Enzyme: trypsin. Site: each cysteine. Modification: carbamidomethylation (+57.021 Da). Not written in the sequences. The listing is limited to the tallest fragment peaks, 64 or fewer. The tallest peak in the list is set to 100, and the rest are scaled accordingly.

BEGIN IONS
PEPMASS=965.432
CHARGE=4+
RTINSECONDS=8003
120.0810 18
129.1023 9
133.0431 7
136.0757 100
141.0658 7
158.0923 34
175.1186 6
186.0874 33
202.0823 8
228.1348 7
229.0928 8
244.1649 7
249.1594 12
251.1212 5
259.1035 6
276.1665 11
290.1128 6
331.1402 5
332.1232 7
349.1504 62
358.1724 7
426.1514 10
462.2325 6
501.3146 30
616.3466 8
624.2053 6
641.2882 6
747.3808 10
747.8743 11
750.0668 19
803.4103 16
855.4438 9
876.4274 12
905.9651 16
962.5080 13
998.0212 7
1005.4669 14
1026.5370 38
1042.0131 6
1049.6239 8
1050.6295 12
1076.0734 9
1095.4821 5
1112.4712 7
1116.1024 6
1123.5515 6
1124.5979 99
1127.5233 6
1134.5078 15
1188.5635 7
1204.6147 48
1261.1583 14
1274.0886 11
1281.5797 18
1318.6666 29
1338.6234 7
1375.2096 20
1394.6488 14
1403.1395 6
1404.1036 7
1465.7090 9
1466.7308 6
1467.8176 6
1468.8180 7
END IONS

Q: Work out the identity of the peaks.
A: 244.1649 is y2 +PK, 501.3146 is y4 +TR, 616.3466 is y5 +D, 747.3808 is y6 +M, 876.4274 is y7 +E, 1005.4669 is y8 +E, 1134.5078 is y9 +E, 1281.5797 is y10 +F, 641.2882 is y10(2+), 1394.6488 is y11 +L, 1465.7090 is y12 +A, 1042.0131 is y17(2+), 1123.5515 is y18(2+) +Y, 1274.0886 is y21(2+) +GDE, 1338.6234 is y22(2+) +E, 1403.1395 is y23(2+) +E, 186.0874 is b2 +NA, 349.1504 is b3 +Y, 462.2325 is b4 +L, 129.1023 is y1-H2O, 331.1402 is b3-H2O, 332.1232 is b3-NH3, 158.0923 is a2, 202.0823 is int(NS), 228.1348 is int(LN), 229.0928 is int(NN), 358.1724 is int(DKN), 120.0810 is immonium F, 136.0757 is immonium Y

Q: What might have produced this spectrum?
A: {"NAYLNNSNYEEGDEYFDKNLALFEEEMDTRPK": 0.99}